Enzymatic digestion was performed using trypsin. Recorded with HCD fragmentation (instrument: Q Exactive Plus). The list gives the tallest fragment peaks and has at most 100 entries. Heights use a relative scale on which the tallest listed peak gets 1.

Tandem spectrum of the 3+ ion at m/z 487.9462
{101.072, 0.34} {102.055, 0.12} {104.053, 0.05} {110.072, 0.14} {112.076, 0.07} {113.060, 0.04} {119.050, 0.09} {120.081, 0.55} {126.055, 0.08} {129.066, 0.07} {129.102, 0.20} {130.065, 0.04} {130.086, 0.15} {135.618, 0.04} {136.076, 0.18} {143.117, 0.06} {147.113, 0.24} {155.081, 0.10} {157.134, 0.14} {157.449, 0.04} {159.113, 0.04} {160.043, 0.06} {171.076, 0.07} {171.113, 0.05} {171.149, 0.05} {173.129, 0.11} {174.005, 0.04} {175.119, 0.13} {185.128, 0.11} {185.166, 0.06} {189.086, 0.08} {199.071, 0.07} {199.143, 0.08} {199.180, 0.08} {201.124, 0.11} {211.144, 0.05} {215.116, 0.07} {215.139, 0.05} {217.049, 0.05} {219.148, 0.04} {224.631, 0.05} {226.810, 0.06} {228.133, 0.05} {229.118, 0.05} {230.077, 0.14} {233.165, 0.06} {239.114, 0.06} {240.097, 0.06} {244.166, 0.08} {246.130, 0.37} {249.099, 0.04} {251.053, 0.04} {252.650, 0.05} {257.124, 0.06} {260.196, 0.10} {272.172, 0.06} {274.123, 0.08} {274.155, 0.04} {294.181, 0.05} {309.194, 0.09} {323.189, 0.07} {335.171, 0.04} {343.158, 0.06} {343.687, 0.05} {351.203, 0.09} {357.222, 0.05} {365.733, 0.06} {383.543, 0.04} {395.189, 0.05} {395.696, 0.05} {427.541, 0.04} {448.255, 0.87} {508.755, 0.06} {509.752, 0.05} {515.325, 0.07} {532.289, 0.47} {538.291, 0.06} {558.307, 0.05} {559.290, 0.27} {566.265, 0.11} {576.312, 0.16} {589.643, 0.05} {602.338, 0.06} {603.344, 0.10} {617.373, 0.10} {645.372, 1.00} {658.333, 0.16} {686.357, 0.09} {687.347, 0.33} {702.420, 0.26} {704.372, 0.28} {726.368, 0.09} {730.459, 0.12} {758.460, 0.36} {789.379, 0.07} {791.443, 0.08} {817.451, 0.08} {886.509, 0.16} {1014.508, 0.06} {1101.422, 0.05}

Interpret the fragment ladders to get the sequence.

For the precursor at m/z 487.9462 in charge state 3+, the neutral mass is 1460.817 Da.

y series read C-terminus first; origin at water plus a proton (19.018):
y1 147.113: +128.095 = K
y2 294.181: +147.068 = F
y3 351.203: +57.022 = G
y4 448.255: +97.052 = P
y5 576.312: +128.057 = Q
y6 704.372: +128.060 = Q
y7 817.451: +113.079 = L/I
The whole peptide (MH+) lies 644.37 above the last y ion, matching residues left unassigned

We read the b series from the N-terminus, starting from a proton (1.007):
b ion 532.289: +531.282 = residues left unassigned
b ion 645.372: +113.083 = L/I
b ion 758.460: +113.088 = L/I
b ion 886.509: +128.049 = Q

The steps fix [531.282 Da]LLQQPGFK, where a mass stands for residues that they leave open. L is written for L/I.

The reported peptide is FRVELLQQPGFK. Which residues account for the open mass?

531.282 Da is FRVE, whose residues add up to 531.281.
Peptide mass: 1460.814 Da (calculated).

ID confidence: 0.99
Interpreted peaks: 645.372 -> b5, 448.255 -> y4, 120.081 -> imm(F), 532.289 -> b4, 758.460 -> b6, 101.072 -> imm(Q), 687.347 -> y6-NH3, 704.372 -> y6, 559.290 -> y5-NH3, 147.113 -> y1, 129.102 -> y1-H2O, 886.509 -> b7, 576.312 -> y5, 130.086 -> y1-NH3, 102.055 -> imm(E), 730.459 -> a6, 201.124 -> int VE-CO, 617.373 -> a5, 155.081 -> int PG, 351.203 -> y3, 817.451 -> y7, 323.189 -> b5²⁺, 257.124 -> int QQ, 229.118 -> int VE, 224.631 -> y4²⁺, 294.181 -> y2